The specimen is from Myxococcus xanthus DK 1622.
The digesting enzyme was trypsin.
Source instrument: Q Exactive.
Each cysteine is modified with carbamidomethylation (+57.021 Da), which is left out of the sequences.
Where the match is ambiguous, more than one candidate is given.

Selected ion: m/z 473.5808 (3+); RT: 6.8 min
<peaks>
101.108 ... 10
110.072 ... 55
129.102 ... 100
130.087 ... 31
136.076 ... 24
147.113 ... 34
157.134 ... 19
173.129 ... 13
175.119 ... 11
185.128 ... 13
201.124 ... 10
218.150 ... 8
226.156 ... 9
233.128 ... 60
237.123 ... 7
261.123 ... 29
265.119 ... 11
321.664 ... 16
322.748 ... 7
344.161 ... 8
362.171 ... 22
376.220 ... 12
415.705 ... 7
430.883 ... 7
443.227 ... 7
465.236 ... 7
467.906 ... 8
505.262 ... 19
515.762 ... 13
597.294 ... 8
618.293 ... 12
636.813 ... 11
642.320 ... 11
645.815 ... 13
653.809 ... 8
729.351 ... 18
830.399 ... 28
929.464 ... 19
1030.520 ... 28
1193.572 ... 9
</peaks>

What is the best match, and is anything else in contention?
KPYTVTSHEGTAK (0.99)

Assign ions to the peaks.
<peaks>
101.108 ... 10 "a1"
110.072 ... 55 "imm. H"
129.102 ... 100 "y1-H2O"
130.087 ... 31 "y1-NH3"
136.076 ... 24 "imm. Y"
147.113 ... 34 "y1"
157.134 ... 19 "unassigned"
173.129 ... 13 "unassigned"
175.119 ... 11 "unassigned"
185.128 ... 13 "unassigned"
201.124 ... 10 "y2-NH3"
218.150 ... 8 "y2"
226.156 ... 9 "b2"
233.128 ... 60 "int. PY-CO"
237.123 ... 7 "b4-NH3²⁺"
261.123 ... 29 "int. PY"
265.119 ... 11 "int. YT"
321.664 ... 16 "y6²⁺"
322.748 ... 7 "unassigned"
344.161 ... 8 "int. PYT-H2O"
362.171 ... 22 "int. PYT"
376.220 ... 12 "y4"
415.705 ... 7 "y8²⁺"
430.883 ... 7 "y12³⁺"
443.227 ... 7 "unassigned"
465.236 ... 7 "y9²⁺"
467.906 ... 8 "precursor-NH3³⁺"
505.262 ... 19 "y5"
515.762 ... 13 "y10²⁺"
597.294 ... 8 "y11²⁺"
618.293 ... 12 "unassigned"
636.813 ... 11 "b12²⁺"
642.320 ... 11 "y6"
645.815 ... 13 "y12²⁺"
653.809 ... 8 "unassigned"
729.351 ... 18 "y7"
830.399 ... 28 "y8"
929.464 ... 19 "y9"
1030.520 ... 28 "y10"
1193.572 ... 9 "y11"
</peaks>